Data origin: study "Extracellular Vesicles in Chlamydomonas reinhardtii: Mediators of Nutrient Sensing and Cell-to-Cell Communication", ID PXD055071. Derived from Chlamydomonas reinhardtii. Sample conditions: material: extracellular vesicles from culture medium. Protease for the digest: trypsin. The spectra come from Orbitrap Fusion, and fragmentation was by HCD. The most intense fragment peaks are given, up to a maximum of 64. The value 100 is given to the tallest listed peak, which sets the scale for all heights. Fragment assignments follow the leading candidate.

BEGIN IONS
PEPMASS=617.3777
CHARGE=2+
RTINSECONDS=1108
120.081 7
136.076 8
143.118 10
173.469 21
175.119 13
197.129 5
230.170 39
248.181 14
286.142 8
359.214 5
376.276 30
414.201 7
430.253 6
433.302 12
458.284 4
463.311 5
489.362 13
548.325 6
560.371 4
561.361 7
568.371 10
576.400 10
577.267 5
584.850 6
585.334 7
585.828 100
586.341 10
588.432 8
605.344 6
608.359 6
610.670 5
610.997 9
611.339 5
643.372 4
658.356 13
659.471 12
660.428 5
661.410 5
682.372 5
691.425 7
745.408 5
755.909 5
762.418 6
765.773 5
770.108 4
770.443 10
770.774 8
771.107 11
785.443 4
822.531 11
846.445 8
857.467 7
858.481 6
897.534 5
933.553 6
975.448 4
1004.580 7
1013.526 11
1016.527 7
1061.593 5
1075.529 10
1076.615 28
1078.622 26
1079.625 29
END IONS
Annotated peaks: 376.28 (y1), 489.36 (y2), 576.40 (y3), 691.43 (y4), 933.55 (y6), 430.25 (b2), 658.36 (b4), 745.41 (b5), 858.48 (b6), 230.17 (cleaved tag)
Suggested sequence: (+229.16)-AEIDSLK(+229.16) (prob. 0.85)
PTMs: a TMT 6/10/11-plex tag on the N-terminus and a TMT 6/10/11-plex tag on K7
Elemental formula: C49[13C]8H98N10[15N]2O17
Theoretical neutral mass: 1232.7382 Da
Precursor error: +2.1 ppm
Explained intensity: 19%
Protein match: Uncharacterized protein (CHLRE_09g409850v5, A8J4M0)
Residues: 84-90
Neutral mass: 1232.741 Da